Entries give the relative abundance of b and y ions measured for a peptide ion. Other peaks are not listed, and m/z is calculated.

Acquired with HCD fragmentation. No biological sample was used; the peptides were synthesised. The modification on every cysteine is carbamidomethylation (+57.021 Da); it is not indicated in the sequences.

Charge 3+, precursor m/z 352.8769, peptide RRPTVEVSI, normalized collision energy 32
[132.102, 19] [y1];[219.134, 7] [y2];[256.159, 4] [b4 2+];[305.693, 6] [b5 2+];[370.214, 100] [b6 2+];[419.748, 12] [b7 2+];[463.264, 8] [b8 2+];[610.378, 1] [b5]
[739.421, 8] [b6];[838.489, 2] [b7]

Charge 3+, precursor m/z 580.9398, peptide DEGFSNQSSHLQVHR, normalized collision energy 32
[175.119, 21] [y1];[245.077, 54] [b2];[302.098, 39] [b3];[312.178, 20] [y2];[395.228, 4] [y6 2+];[411.246, 13] [y3];[438.744, 3] [y7 2+];[449.167, 2] [b4]
[482.260, 12] [y8 2+];[539.305, 24] [y4];[545.215, 2] [b10 2+];[546.289, 10] [y9 2+];[603.310, 25] [y10 2+];[646.826, 97] [y11 2+];[652.389, 19] [y5];[720.361, 20] [y12 2+]
[748.871, 100] [y13 2+];[789.448, 15] [y6];[876.480, 16] [y7];[963.512, 28] [y8];[1091.570, 6] [y9];[1292.645, 2] [y11]

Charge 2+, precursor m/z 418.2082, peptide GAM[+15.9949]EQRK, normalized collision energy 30
[129.066, 22] [b2];[147.113, 100] [y1];[303.214, 44] [y2];[354.179, 71] [y5 2+];[389.697, 66] [y6 2+];[431.272, 55] [y3];[560.315, 100] [y4];[707.350, 85] [y5]